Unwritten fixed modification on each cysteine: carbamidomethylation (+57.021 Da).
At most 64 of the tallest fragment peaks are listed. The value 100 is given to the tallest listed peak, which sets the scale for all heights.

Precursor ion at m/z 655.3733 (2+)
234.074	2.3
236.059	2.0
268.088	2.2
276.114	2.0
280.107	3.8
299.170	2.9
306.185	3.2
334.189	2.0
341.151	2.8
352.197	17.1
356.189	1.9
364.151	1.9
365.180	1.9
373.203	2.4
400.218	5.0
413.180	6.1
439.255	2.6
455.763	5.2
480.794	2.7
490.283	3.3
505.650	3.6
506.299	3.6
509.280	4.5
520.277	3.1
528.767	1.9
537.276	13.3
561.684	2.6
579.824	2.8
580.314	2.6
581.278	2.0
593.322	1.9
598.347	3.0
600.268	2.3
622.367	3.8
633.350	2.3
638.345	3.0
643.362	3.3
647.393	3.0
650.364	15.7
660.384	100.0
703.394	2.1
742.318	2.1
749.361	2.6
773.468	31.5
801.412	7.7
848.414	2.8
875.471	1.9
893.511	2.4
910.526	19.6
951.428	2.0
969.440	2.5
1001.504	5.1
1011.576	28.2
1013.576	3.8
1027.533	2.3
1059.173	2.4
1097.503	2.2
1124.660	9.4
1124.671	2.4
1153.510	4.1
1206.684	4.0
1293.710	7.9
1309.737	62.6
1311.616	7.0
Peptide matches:
* NAITHLPAGIFR	99%
Mods: none
Molecular formula: C60H96N18O15
Monoisotopic mass: 1308.7303 Da
Matched intensity: 73%
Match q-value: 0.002
Precursor neutral mass: 1308.732 Da
Specificity: one end was not made by the enzyme
What each peak is:
234.074	2.3 unknown
236.059	2.0 unknown
268.088	2.2 unknown
276.114	2.0 unknown
280.107	3.8 unknown
299.170	2.9 b3
306.185	3.2 unknown
334.189	2.0 int. ITH-H2O
341.151	2.8 unknown
352.197	17.1 int. ITH
356.189	1.9 unknown
364.151	1.9 unknown
365.180	1.9 unknown
373.203	2.4 unknown
400.218	5.0 b4
413.180	6.1 unknown
439.255	2.6 unknown
455.763	5.2 y8++
480.794	2.7 unknown
490.283	3.3 unknown
505.650	3.6 unknown
506.299	3.6 y9++
509.280	4.5 a5
520.277	3.1 unknown
528.767	1.9 unknown
537.276	13.3 b5
561.684	2.6 unknown
579.824	2.8 unknown
580.314	2.6 unknown
581.278	2.0 unknown
593.322	1.9 unknown
598.347	3.0 y11++
600.268	2.3 unknown
622.367	3.8 a6
633.350	2.3 unknown
638.345	3.0 unknown
643.362	3.3 y6-NH3
647.393	3.0 unknown
650.364	15.7 b6
660.384	100.0 y6
703.394	2.1 unknown
742.318	2.1 unknown
749.361	2.6 unknown
773.468	31.5 y7
801.412	7.7 b8-NH3
848.414	2.8 unknown
875.471	1.9 b9
893.511	2.4 y8-NH3
910.526	19.6 y8
951.428	2.0 unknown
969.440	2.5 unknown
1001.504	5.1 unknown
1011.576	28.2 y9
1013.576	3.8 unknown
1027.533	2.3 unknown
1059.173	2.4 unknown
1097.503	2.2 unknown
1124.660	9.4 y10
1124.671	2.4 unknown
1153.510	4.1 unknown
1206.684	4.0 unknown
1293.710	7.9 unknown
1309.737	62.6 precursor
1311.616	7.0 unknown

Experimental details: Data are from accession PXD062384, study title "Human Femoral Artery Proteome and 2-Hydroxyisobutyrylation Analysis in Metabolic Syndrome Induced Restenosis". Organism: Homo sapiens. The peptides come from proteins digested with trypsin. Acquisition instrument: timsTOF Pro. Note that fragments of known charge are reported as if singly charged.